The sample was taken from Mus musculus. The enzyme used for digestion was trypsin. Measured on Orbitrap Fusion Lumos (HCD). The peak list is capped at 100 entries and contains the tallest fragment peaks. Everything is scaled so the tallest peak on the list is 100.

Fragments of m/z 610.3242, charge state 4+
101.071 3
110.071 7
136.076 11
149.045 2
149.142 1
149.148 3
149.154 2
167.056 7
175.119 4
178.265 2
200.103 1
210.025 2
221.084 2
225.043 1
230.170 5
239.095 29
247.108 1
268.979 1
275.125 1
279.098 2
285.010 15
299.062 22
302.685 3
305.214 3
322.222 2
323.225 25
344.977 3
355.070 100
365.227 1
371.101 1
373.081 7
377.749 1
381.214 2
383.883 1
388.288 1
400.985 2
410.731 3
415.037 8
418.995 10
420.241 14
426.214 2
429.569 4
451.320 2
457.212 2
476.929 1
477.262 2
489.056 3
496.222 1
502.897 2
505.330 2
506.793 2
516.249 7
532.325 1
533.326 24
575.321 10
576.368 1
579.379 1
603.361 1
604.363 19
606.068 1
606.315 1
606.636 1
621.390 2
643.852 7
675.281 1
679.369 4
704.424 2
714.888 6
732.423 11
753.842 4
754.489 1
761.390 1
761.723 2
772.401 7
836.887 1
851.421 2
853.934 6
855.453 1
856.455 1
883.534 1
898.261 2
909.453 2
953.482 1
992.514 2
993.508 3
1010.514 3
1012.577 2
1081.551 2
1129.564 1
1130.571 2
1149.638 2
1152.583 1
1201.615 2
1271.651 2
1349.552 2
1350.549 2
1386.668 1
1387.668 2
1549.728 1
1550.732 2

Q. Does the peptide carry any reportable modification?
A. Yes, as follows: a TMTpro tag on the N-terminus and a TMTpro tag on K14.

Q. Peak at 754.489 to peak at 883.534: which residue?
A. The gap is 129.045, which matches glutamate (E), residue mass 129.043.

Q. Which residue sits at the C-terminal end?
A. R, arginine.

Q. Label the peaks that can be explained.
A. 175.119 = y1 +R | 754.489 = y3 +FK[+304.2071] | 377.749 = y3^2 | 883.534 = y4 +E | 1012.577 = y5 +E | 506.793 = y5^2 | 1149.638 = y6 +H | 575.321 = y6^2 | 383.883 = y6^3 | 643.852 = y7^2 +H | 429.569 = y7^3 | 679.369 = y8^2 +A | 714.888 = y9^2 +A | 476.929 = y9^3 | 772.401 = y10^2 +D | 853.934 = y11^2 +Y | 953.482 = y13^2 +AQ | 420.241 = b1 +[+304.2071]-D | 533.326 = b2 +L | 604.363 = b3 +A | 732.423 = b4 +Q | 1010.514 = b6 +YD | 1081.551 = b7 +A | 1152.583 = b8 +A | 909.453 = y12-NH3^2 | 505.330 = a2 | 576.368 = a3 | 704.424 = a4 | 606.068 = p-NH3^4 | 101.071 = imm(Q) | 110.071 = imm(H) | 136.076 = imm(Y) | 305.214 = tag ion | 477.262 = y9^3 M+1 | 606.315 = p-NH3^4 M+1

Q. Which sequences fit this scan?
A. [+304.2071]-DLAQYDAAHHEEFK[+304.2071]R [0.99]

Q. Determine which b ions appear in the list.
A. b1, b2, b3, b4, b6, b7 and b8.